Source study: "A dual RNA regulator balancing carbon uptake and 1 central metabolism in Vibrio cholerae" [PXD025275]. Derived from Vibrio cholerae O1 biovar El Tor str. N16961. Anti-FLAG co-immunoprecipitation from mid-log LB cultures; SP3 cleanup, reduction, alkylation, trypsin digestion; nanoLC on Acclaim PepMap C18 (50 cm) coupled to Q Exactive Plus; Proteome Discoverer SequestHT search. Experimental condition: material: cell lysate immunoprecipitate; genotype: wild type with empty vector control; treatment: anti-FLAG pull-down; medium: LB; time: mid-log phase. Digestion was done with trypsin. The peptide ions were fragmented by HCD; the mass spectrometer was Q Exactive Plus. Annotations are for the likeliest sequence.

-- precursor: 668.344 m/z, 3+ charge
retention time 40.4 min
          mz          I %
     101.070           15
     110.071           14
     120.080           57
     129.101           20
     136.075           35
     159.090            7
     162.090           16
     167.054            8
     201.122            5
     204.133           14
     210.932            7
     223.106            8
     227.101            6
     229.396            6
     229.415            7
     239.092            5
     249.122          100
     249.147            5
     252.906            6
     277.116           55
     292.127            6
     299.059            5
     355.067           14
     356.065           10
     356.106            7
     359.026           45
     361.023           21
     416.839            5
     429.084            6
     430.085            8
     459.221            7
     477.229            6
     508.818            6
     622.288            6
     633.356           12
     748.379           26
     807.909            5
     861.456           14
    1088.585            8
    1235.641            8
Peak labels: {"204.133": "y2 +GK", "633.356": "y6", "748.379": "y7 +D", "861.456": "y8 +L", "1088.585": "y10 +NL", "1235.641": "y11 +F", "277.116": "b2 +(+26)-SY", "477.229": "b4 +IS", "129.101": "y1-H2O", "459.221": "b4-H2O", "622.288": "b5-H2O", "249.122": "a2", "201.122": "internal IS", "292.127": "internal YQ", "101.070": "imm. Q", "120.080": "imm. F", "136.075": "imm. Y"}
Match: (+26)-SYISYQFNLLDSDKVGK - 80%
Precursor neutral mass: 2002.010 Da